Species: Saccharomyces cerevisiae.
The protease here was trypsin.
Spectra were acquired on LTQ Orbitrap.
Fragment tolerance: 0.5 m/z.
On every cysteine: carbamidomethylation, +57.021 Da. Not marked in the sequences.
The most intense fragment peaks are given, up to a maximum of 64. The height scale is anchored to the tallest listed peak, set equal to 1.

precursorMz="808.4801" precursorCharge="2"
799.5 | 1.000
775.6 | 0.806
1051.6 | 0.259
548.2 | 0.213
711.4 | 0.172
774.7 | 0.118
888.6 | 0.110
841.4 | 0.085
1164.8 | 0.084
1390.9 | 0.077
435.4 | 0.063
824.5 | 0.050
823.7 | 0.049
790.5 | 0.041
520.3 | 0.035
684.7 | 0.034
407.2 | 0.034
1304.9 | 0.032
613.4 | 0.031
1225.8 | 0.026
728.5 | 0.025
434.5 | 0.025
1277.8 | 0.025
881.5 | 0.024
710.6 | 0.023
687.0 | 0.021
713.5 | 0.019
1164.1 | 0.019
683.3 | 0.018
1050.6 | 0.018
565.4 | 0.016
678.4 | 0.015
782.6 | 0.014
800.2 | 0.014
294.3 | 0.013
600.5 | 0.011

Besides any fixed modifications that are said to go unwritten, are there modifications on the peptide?
Yes, record a heavy SILAC label on R14.

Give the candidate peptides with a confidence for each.
QPIIIYIPPTGELR[+6.0201]
Confidence in the match: 0.99

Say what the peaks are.
y2 = 294.3, y6 = 678.4, y7 = 775.6, y8 = 888.6, y9 = 1051.6, y10 = 1164.8, y11 = 1277.8, y12 = 1390.9, b5 = 565.4, b6 = 728.5, b7 = 841.4, y12-H2O 2+ = 687.0, b4-H2O = 434.5, b4-NH3 = 435.4, b6-H2O = 710.6, b6-NH3 = 711.4, b7-H2O = 823.7, b7-NH3 = 824.5, b12-H2O = 1304.9, p-H2O 2+ = 799.5

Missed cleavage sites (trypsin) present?
None present.